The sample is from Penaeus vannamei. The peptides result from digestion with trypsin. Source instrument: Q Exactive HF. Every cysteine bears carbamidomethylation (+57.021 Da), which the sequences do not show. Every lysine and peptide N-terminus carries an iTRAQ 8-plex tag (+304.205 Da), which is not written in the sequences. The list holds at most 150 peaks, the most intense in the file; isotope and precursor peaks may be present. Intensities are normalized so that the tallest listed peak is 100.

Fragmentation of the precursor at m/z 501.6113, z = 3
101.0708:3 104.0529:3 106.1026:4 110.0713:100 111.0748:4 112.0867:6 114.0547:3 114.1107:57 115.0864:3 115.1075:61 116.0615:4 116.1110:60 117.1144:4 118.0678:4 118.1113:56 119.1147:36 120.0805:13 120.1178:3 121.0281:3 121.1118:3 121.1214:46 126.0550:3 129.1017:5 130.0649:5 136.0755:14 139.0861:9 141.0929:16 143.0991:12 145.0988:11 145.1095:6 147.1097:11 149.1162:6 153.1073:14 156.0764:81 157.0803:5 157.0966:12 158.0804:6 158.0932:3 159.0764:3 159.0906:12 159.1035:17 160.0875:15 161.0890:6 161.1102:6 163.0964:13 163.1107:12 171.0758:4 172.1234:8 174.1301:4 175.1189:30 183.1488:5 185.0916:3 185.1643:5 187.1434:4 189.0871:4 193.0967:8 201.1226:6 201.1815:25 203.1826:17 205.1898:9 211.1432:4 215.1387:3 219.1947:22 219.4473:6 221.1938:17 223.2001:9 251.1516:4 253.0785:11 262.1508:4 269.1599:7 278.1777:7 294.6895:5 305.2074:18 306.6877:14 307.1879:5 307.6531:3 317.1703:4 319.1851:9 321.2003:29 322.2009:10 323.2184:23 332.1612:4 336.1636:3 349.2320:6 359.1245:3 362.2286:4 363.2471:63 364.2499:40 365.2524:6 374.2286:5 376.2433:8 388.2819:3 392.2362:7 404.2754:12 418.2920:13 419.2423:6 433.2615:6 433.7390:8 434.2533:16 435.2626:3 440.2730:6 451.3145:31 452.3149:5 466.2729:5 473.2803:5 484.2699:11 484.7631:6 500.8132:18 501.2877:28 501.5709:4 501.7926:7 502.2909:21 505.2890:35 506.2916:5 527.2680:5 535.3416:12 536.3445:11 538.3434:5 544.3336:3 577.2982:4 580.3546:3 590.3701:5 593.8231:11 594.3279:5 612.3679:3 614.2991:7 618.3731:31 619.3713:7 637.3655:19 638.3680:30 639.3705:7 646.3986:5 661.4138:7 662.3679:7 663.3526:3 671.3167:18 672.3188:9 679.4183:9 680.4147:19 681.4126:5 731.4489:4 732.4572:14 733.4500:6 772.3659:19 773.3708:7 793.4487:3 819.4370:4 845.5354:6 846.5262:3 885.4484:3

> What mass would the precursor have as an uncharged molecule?
1501.812 Da, obtained as 3 × (m/z − 1.00728).

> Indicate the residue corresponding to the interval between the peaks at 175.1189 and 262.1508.
The difference is 87.0319, which corresponds to serine (S), residue mass 87.0320.

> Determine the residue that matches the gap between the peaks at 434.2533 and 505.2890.
Peak-to-peak difference 71.0357; matches alanine (A), residue mass 71.0371.

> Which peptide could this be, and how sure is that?
EALLTGSGAHSR
Match confidence: firm, 99%
Runners-up: nothing close

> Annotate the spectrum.
| m/z | ion |
|---|---|
| 175.1189 | y(1) |
| 262.1508 | y(2) |
| 527.2680 | y(5) |
| 614.2991 | y(6) |
| 307.6531 | y(6)++ |
| 671.3167 | y(7) |
| 336.1636 | y(7)++ |
| 772.3659 | y(8) |
| 885.4484 | y(9) |
| 434.2533 | b(1) |
| 505.2890 | b(2) |
| 618.3731 | b(3) |
| 731.4489 | b(4) |
| 158.0932 | y(1)-NH3 |
| 590.3701 | a(3) |
| 110.0713 | Imm-H |
| 112.0867 | Imm-R-NH3 |
| 114.1107 | reporter |
| 115.1075 | reporter |
| 116.1110 | reporter |
| 117.1144 | reporter |
| 118.1113 | reporter |
| 119.1147 | reporter |
| 120.1178 | reporter |
| 121.1118 | reporter |
| 121.1214 | reporter |
| 111.0748 | Imm-H 13C |
| 506.2916 | b(2) 13C |
| 619.3713 | b(3) 13C |
| 672.3188 | y(7) 13C |
| 773.3708 | y(8) 13C |

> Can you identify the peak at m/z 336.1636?
The identity of the m/z 336.1636 peak is y(7)++: the last 7 residues (GSGAHSR), charge 2+.

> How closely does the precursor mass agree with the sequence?
Error in ppm: -2.3 (calculated m/z 501.6125).

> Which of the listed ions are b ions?
b1, b2, b3 and b4.

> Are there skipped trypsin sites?
Count: 0.